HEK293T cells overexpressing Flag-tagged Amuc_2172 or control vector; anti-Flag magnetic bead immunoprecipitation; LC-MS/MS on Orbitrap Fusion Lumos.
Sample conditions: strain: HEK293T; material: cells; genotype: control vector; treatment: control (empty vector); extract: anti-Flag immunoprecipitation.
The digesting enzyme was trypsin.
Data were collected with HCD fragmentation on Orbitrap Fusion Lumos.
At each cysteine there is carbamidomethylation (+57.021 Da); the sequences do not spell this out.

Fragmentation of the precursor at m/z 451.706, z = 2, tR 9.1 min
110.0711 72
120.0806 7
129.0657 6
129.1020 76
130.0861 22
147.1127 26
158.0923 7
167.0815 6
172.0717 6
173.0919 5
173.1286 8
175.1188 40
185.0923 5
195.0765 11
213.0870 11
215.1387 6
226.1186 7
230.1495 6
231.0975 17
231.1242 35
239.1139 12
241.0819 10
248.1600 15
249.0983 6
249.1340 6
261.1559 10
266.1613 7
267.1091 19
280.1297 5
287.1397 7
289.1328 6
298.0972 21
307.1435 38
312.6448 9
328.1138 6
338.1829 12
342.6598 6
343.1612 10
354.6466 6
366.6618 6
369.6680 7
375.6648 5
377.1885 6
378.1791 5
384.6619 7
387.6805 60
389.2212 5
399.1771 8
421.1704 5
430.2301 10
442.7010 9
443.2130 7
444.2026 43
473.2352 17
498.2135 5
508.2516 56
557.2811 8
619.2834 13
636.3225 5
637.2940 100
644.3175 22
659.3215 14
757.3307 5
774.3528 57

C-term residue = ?
K, that is, lysine.

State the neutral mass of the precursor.
901.397 Da, calculated as (m/z − 1.00728) × 2.

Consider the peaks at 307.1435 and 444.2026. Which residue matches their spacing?
The separation is 137.0591, consistent with histidine (H) at residue mass 137.0589.

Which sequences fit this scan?
EESIHCK, 0.98

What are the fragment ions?
immonium H 110.0711, y1-H2O 129.1020, y1-NH3 130.0861, y1 147.1127, a2 231.0975, b2-H2O 241.0819, y2-H2O 289.1328, y2 307.1435, b3-H2O 328.1138, int. SIH 338.1829, y6-H2O++ 378.1791, p-H2O++ 442.7010, y3 444.2026, int. SIHC 498.2135, y4 557.2811, y5 644.3175

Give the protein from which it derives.
Large ribosomal subunit protein mL43 (MRPL43, Q8N983), residues 86 to 92.

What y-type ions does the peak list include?
y1, y2, y3, y4 and y5.

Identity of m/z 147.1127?
m/z: 147.1127 | Ion: y1 | Description: the last residue (K), charge 1+

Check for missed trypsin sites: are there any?
None present.